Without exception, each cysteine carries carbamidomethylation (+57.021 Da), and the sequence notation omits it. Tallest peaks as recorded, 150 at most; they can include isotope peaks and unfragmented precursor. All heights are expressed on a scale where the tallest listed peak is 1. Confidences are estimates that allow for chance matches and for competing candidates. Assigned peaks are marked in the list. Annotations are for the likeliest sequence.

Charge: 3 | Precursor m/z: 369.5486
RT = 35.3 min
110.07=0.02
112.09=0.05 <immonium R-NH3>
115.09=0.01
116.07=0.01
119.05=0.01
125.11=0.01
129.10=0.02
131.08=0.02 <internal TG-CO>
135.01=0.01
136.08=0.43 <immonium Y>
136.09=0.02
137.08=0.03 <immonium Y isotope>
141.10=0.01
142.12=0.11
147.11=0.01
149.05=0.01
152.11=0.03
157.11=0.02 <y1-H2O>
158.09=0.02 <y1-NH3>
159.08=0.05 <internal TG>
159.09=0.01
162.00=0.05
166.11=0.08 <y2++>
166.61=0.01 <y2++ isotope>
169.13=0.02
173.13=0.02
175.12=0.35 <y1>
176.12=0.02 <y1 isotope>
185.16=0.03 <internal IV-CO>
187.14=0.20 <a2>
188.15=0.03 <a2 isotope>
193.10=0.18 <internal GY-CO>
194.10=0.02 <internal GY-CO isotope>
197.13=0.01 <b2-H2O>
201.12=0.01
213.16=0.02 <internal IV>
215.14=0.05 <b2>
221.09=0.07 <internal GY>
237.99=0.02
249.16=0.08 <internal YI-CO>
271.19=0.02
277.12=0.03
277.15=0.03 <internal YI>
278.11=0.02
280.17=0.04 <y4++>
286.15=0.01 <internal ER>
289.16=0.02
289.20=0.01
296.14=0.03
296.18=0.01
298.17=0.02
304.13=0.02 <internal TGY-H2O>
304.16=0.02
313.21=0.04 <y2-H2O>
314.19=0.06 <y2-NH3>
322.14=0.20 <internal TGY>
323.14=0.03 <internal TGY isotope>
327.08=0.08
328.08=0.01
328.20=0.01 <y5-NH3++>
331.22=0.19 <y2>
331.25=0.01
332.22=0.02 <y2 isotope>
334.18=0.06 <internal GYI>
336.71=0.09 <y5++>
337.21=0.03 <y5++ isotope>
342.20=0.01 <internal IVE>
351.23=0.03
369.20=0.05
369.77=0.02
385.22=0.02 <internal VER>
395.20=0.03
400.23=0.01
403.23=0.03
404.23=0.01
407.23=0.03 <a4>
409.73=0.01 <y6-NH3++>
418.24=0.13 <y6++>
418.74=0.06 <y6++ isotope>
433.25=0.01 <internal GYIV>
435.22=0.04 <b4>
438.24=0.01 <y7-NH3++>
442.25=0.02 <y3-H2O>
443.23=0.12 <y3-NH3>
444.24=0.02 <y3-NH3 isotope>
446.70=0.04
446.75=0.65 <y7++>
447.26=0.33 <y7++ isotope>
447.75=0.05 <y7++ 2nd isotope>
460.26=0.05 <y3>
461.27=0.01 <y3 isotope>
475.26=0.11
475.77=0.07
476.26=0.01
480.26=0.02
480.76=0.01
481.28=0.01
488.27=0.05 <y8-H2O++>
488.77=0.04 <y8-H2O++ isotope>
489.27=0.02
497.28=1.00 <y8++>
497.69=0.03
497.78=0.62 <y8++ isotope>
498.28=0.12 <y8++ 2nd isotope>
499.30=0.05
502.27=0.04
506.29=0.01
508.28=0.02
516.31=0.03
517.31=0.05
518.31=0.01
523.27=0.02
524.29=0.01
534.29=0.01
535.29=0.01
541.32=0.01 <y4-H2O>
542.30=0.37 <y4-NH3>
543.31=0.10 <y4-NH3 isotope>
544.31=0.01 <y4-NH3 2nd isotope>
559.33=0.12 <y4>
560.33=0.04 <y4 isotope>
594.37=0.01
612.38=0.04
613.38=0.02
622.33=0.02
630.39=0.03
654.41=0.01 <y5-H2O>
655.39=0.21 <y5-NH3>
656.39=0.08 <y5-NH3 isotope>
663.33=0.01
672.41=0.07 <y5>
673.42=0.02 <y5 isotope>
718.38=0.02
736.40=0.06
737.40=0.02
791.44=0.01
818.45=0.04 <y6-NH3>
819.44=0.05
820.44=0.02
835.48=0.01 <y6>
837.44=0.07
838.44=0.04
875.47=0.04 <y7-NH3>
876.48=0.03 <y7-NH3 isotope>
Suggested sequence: ITGYIVERR
Confidence: confident
Modified residues: none
Elemental formula: C49H83N15O14
Monoisotopic mass: 1105.6244 Da
Mass error: -0.4 ppm
Matched intensity: 79%
Bond coverage: 8 of 8
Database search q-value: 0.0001
From protein: Titin (Ttn, A2ASS6)
Protein's organism: Mus musculus
Measured neutral mass: 1105.624 Da
Residues the ladder does not order: none

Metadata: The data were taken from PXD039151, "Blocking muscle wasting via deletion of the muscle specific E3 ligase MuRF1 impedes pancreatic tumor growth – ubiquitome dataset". In terms of species, the sample is from Mus musculus. Conditions of this sample: material: tibialis anterior muscle (pooled); extract: diGly (K-ε-GG) ubiquitin remnant peptide enrichment. Protease used: trypsin. Mass spectrometer Orbitrap Fusion Lumos, fragmentation HCD.